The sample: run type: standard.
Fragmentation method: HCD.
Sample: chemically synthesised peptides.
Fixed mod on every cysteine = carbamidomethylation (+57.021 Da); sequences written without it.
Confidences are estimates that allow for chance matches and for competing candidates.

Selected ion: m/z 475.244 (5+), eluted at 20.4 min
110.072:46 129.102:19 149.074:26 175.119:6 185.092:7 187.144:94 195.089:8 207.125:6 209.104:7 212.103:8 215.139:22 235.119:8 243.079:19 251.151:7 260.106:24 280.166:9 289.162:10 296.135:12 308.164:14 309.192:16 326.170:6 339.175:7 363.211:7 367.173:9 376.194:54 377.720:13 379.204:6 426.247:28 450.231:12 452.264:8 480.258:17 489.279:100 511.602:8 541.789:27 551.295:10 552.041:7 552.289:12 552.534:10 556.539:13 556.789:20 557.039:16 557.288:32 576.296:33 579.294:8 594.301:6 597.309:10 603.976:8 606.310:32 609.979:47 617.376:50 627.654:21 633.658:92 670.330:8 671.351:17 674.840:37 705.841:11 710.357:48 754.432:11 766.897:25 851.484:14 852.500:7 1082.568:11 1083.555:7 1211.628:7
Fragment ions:
175.119: y1+ +R
289.162: y3+ +GG
376.194: y4+ +S
489.279: y5+ +L
617.376: y6+ +K
309.192: y6++
754.432: y7+ +H
377.720: y7++
851.484: y8+ +P
426.247: y8++
1082.568: y11+ +GSS
541.789: y11++
606.310: y12++ +E
674.840: y13++ +H
450.231: y13+++
710.357: y14++ +A
766.897: y15++ +L
511.602: y15+++
557.288: y16+++ +H
576.296: y17+++ +G
609.979: y18+++ +T
633.658: y19+++ +A
671.351: y20+++ +L
260.106: b2+ +MQ
597.309: y12-H2O++
243.079: b2-NH3+
185.092: int(SP)
187.144: int(TL-CO)
195.089: int(GH)
207.125: int(PH-CO)
209.104: int(AH)
215.139: int(TL)
235.119: int(PH)
251.151: int(HL)
296.135: int(TGH)
363.211: int(PHK)
367.173: int(ATGH)
110.072: Imm-H
Peptide matches:
1. MQTLATGHLAHEGSSPHKLSGGR 0.99
Theoretical neutral mass: 2371.1815 Da
Matched intensity: 78%
Bonds covered: 18 of 22
Neutral mass: 2371.184 Da